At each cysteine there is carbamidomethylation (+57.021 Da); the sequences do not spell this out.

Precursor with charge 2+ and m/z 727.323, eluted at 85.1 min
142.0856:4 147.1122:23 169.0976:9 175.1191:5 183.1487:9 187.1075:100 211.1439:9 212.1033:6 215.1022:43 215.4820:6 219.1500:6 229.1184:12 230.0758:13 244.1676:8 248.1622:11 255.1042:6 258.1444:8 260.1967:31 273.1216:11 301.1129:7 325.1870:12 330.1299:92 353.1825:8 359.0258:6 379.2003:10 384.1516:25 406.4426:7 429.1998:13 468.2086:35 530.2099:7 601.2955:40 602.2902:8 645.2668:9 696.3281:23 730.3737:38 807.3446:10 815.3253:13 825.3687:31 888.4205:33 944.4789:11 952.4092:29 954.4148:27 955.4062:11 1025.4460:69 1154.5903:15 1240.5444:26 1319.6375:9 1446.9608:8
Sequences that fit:
- DVDVAEETSEMTK [0.99]
Mods: none; Chemical formula: C58H96N14O27S; Monoisotopic mass: 1452.6290 Da; Matched intensity: 48%; Backbone bonds with an ion: 9 of 12; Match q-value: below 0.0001; From protein: Flagellin (fliC3, Q6H8R4); Protein positions: 238-250; Taxon: Bdellovibrio bacteriovorus
Ions assigned:
m/z 147.1122: y1
m/z 187.1075: a2
m/z 215.1022: b2
m/z 248.1622: y2
m/z 330.1299: b3
m/z 379.2003: y3
m/z 429.1998: b4
m/z 696.3281: y6
m/z 807.3446: y7-H2O
m/z 825.3687: y7
m/z 954.4148: y8
m/z 1025.4460: y9

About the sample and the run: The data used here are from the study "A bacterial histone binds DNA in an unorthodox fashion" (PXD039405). Proteins were cut into peptides with trypsin. These are HCD spectra.